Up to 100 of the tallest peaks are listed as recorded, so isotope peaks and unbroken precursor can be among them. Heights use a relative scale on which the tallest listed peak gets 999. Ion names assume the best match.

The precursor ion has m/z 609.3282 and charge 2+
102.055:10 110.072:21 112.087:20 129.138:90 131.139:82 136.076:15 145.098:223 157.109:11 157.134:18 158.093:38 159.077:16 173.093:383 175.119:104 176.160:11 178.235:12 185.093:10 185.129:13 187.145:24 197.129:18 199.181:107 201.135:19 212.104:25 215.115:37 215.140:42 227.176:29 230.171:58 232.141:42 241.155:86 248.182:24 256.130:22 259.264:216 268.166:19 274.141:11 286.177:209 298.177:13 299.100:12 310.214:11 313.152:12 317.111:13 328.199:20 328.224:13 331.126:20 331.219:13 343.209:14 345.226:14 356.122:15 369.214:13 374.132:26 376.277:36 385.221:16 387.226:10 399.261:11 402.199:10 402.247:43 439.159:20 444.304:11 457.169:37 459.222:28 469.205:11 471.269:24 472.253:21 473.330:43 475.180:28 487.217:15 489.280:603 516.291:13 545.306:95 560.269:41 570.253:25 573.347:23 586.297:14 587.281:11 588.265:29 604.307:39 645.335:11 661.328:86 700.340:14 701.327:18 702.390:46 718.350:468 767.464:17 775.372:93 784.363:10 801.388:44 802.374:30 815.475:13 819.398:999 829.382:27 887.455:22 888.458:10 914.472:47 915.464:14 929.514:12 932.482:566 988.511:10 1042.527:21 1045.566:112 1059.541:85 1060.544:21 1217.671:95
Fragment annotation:
ion	m/z
y1+	175.119
y2+	232.141
y3+	345.226
y4+	402.247
y5+	489.280
y6+	604.307
y7+	661.328
y8+	718.350
y9+	819.398
y10+	932.482
y11+	1045.566
b2+	173.093
b3+	286.177
b4+	399.261
y1-H2O+	157.109
y1-NH3+	158.093
y2-NH3+	215.115
y3-NH3+	328.199
y4-NH3+	385.221
y5-H2O+	471.269
y5-NH3+	472.253
y6-H2O+	586.297
y6-NH3+	587.281
y8-H2O+	700.340
y8-NH3+	701.327
y9-H2O+	801.388
y9-NH3+	802.374
y10-H2O+	914.472
y10-NH3+	915.464
b3-H2O+	268.166
a2+	145.098
int(AI-CO)	157.134
int(TG)	159.077
int(AI)	185.129
int(IT-CO)	187.145
int(IT-H2O)	197.129
int(II-CO)	199.181
int(IT)	215.140
int(II)	227.176
int(IIT-H2O)	310.214
int(GGDS)	317.111
int(IIT)	328.224
int(TGGD)	331.126
Imm-R-NH3	112.087
reporter ion	129.138
reporter ion	131.139
Assignment: TAIITGGDSGIGR, confident, 99%
PTMs: none
Elemental formula: C50H88N16O19
Calculated monoisotopic mass: 1216.6412 Da
Precursor mass error: +0.6 ppm
Matched intensity: 75%
Cleavages seen: 11 of 12
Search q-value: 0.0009
Protein: Uncharacterized oxidoreductase YhxC (yhxC, P40397)
Residues: 43-55
Measured neutral mass: 1216.642 Da
Residues the ladder does not order: T1-A2

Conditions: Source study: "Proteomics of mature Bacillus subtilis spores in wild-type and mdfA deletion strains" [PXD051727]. The sample derives from Bacillus subtilis PY79. For digestion, trypsin was used. Spectrometer: Orbitrap Fusion.